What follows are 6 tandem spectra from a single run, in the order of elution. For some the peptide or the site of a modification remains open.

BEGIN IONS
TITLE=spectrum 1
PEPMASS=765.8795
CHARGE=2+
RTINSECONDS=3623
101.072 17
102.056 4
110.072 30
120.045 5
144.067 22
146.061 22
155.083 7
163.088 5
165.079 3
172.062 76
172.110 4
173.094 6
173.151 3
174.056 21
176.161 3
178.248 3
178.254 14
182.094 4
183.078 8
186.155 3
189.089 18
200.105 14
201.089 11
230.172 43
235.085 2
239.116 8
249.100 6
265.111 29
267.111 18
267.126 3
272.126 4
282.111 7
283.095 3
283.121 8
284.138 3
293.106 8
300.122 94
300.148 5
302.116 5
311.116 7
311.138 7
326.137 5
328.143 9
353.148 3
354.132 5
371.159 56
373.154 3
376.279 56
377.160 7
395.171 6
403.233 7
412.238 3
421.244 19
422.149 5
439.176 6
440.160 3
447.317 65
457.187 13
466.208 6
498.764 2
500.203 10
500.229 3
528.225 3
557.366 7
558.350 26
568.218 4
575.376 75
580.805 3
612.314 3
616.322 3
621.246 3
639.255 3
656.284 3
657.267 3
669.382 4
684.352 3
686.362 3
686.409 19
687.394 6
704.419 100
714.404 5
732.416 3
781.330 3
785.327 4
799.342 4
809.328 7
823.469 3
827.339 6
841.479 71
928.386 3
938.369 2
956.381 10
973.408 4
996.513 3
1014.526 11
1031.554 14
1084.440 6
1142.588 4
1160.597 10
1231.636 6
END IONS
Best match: not identified
Precursor neutral mass: 1529.744 Da

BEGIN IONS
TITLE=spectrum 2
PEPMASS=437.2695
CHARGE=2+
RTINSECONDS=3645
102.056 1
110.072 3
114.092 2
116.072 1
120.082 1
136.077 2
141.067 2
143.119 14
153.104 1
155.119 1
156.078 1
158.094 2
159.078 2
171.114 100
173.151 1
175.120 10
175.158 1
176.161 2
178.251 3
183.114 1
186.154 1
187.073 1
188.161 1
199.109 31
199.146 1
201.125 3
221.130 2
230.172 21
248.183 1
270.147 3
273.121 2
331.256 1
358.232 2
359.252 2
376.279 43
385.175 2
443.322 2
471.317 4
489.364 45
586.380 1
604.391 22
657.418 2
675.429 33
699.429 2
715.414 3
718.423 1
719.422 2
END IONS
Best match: no peptide assigned
Precursor neutral mass: 872.524 Da

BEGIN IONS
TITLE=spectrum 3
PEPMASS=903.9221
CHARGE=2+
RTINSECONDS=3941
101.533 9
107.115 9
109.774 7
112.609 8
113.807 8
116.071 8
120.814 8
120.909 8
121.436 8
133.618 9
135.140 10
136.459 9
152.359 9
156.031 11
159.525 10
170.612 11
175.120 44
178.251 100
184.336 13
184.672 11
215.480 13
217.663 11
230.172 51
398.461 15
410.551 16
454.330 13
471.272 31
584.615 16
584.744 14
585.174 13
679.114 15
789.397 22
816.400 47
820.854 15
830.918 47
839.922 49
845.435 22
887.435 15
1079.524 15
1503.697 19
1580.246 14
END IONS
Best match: no reliable match
Precursor neutral mass: 1805.830 Da

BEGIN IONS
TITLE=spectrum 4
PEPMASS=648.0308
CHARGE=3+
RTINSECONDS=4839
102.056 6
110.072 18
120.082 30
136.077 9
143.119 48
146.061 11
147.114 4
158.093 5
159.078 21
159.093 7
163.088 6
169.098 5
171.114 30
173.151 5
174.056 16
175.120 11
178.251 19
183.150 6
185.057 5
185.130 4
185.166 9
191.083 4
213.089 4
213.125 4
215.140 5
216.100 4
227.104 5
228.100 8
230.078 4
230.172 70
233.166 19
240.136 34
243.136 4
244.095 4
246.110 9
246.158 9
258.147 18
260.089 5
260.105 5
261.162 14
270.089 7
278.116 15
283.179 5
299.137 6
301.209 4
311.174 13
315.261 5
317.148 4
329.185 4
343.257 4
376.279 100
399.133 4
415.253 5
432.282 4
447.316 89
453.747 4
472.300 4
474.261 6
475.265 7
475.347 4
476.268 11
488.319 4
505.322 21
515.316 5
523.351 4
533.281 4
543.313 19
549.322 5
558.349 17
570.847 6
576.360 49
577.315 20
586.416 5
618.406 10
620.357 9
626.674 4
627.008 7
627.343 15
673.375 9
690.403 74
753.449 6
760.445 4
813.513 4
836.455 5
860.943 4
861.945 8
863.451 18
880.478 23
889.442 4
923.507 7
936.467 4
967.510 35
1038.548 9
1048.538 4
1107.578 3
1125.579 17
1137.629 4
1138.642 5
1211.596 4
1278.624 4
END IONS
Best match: [TMT6plex]-ANQPINDNDLIEK[TMT6plex] 80%
Precursor neutral mass: 1941.071 Da
Annotation:
102.056  Imm-E
230.172  intact tag
301.209  b1+
376.279  y1+
415.253  b2+
505.322  y2+
515.316  a3+
543.313  b3+
618.406  y3+
753.449  b5+
1211.596  b9+

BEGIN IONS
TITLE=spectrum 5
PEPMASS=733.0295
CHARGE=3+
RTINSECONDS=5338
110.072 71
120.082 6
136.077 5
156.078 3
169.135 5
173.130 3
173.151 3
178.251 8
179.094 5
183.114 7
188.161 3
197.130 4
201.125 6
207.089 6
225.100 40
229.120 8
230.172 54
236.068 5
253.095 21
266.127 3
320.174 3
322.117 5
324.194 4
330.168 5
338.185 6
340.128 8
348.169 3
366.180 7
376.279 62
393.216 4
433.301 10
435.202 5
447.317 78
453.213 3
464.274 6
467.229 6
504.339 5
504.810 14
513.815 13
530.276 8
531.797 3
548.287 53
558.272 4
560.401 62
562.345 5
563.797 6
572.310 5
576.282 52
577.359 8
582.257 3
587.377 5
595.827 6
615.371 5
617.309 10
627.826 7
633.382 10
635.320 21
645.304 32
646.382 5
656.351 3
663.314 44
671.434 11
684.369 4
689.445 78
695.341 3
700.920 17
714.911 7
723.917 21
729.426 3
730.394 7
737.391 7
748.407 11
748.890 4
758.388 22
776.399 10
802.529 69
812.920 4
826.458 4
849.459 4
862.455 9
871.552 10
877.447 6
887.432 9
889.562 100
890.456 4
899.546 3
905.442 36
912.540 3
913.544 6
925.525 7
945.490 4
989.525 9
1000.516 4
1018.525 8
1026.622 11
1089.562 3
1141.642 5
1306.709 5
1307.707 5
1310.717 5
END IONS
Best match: [TMT6plex]-SFIC[Carbamidomethyl]M[Oxidation]ESTFTDAEGK[TMT6plex] 90%
Precursor mass error: +8.3 ppm; Organism: Desulfitobacterium hafniense; Precursor neutral mass: 2196.067 Da
Annotation:
120.082  Imm-F
230.172  intact tag
376.279  y1+
433.301  y2+
464.274  b2+
562.345  y3+
577.359  b3+
615.371  y4-H2O+
633.382  y4+
730.394  y5-H2O+
737.391  b4+
748.407  y5+
849.459  y6+

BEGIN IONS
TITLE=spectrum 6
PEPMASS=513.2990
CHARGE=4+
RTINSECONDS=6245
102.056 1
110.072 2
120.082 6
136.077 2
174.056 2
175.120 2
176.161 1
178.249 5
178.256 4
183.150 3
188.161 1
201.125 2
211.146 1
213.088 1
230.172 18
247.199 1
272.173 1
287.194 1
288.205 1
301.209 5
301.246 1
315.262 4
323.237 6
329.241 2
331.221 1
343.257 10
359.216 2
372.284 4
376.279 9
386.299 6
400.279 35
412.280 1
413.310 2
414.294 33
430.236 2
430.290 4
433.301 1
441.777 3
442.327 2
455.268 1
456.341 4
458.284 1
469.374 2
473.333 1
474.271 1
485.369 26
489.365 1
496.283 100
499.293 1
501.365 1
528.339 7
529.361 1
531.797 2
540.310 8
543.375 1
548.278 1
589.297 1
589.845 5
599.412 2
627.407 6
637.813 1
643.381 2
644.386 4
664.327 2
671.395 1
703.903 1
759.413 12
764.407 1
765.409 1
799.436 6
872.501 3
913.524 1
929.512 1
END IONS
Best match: no reliable match
Precursor neutral mass: 2049.167 Da

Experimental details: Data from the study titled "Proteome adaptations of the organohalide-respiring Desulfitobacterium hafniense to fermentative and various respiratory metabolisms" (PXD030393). The origin of the sample is Desulfitobacterium hafniense DCB-2. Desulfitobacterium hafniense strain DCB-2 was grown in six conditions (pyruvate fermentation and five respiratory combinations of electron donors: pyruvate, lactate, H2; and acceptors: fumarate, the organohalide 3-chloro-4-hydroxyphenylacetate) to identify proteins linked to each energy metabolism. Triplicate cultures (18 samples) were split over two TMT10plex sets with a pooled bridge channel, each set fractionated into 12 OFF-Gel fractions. Experimental condition: strain: DCB-2; material: cells; extract: OFF-Gel peptide fraction; fraction: 01. Proteins were cut into peptides with trypsin. Run on Orbitrap Fusion Lumos, fragmented with HCD.